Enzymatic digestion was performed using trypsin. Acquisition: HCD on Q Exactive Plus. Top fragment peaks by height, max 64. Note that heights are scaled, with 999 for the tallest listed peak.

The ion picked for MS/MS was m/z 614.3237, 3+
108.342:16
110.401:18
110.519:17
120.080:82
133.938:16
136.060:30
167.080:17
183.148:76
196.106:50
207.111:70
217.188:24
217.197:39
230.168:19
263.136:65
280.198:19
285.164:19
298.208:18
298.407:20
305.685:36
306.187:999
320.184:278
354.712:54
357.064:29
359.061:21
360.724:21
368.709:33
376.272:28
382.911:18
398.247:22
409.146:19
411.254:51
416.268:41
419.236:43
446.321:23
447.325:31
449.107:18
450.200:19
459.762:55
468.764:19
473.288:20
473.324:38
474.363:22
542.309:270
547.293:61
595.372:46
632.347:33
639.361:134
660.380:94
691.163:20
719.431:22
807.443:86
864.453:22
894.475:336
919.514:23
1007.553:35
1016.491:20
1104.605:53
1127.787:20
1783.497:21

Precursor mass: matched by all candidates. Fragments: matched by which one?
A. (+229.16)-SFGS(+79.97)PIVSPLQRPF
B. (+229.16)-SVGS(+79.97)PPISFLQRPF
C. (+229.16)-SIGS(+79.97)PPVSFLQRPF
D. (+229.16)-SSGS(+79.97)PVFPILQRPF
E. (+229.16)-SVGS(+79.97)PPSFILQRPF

Candidate B: (+229.16)-SVGS(+79.97)PPISFLQRPF. Totals of matched b and y ions: 4 for A, 10 for B, 6 for C, 4 for D and 8 for E.

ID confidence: confident
Fragment ions:
y7+ 894.475
b4-H3PO4+ 542.309
b5-H3PO4+ 639.361
y5+ 660.380
y6+ 807.443
immonium F 120.080
y2+ 263.136
y4+ 547.293
y9+ 1104.605
y3+ 419.236
b2+ 416.268
y8+ 1007.553
LQR internal 398.247
b3+ 473.288
b8-H2O+ 1016.491
whole tag 230.168